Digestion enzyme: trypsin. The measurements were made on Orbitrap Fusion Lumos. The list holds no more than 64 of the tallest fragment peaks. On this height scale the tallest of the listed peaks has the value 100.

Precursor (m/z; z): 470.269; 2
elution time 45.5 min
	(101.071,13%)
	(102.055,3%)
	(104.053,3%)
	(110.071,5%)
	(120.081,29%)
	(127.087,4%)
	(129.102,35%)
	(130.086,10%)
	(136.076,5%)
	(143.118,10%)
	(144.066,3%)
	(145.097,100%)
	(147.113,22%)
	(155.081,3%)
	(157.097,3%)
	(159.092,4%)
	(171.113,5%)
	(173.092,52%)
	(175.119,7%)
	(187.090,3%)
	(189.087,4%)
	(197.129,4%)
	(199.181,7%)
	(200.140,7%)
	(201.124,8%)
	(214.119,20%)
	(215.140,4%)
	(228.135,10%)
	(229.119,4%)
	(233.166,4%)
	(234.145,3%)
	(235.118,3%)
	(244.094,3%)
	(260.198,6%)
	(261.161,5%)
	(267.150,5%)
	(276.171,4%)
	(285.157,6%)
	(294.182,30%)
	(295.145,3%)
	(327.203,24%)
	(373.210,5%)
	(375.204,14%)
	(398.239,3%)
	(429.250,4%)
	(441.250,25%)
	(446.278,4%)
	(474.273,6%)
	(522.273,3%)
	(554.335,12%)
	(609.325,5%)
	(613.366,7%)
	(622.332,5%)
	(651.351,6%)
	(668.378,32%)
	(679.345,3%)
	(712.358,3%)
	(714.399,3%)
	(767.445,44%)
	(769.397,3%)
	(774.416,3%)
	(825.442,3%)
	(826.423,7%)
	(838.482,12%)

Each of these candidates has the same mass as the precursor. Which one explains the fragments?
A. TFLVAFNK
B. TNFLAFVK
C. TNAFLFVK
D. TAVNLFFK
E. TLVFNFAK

D: TAVNLFFK.

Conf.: near certain, 99%
Assigned peaks: 145.097 -> a2, 173.092 -> b2, 767.445 -> y6, 129.102 -> y1-18, 668.378 -> y5, 294.182 -> y2, 120.081 -> F immonium, 441.250 -> y3, 327.203 -> internal VNL, 147.113 -> y1, 214.119 -> internal VN, 375.204 -> internal NLF, 838.482 -> y7, 554.335 -> y4, 228.135 -> internal NL, 130.086 -> y1-17, 143.118 -> internal AV-28, 200.140 -> internal NL-28, 651.351 -> y5-17, 285.157 -> internal AVN, 474.273 -> internal VNLF, 261.161 -> internal LF, 171.113 -> internal AV, 267.150 -> internal FF-28, 233.166 -> internal LF-28, 276.171 -> y2-18, 398.239 -> internal AVNL, 155.081 -> b2-18, 295.145 -> internal FF, 522.273 -> internal NLFF